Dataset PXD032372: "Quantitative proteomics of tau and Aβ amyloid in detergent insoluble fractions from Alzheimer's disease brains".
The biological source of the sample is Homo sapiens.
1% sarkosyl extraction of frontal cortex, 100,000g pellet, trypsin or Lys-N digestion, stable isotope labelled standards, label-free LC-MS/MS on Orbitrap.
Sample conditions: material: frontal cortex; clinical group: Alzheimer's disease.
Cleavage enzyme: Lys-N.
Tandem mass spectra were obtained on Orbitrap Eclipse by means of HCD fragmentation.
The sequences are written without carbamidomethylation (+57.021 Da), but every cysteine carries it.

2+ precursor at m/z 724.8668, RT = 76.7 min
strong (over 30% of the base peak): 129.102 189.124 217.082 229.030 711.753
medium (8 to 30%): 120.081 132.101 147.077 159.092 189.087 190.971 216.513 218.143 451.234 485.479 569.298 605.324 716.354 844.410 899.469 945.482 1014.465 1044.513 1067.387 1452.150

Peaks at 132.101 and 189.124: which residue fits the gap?
The gap equals 57.023 and corresponds to glycine (G), which has a residue mass of 57.021.

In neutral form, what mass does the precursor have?
1447.719 Da, calculated as (m/z − 1.00728) × 2.

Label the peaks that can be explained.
{"120.08": "immonium F", "132.10": "y1+", "189.12": "y2+", "569.30": "b5+", "605.32": "y6+", "716.35": "b6+", "844.41": "b7+", "945.48": "b8+"}

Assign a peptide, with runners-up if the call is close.
KDPEVFQTVSEGL (99%)

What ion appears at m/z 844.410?
The peak at m/z 844.410 is assigned to b7+, which represents the first 7 residues (KDPEVFQ), charge 1+.

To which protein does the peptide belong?
EH domain-containing protein 3 (EHD3, Q9NZN3), residues 13 to 25.

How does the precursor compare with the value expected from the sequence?
That is an error of -0.3 ppm, since the calculated m/z is 724.8670.

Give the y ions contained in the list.
y1, y2 and y6.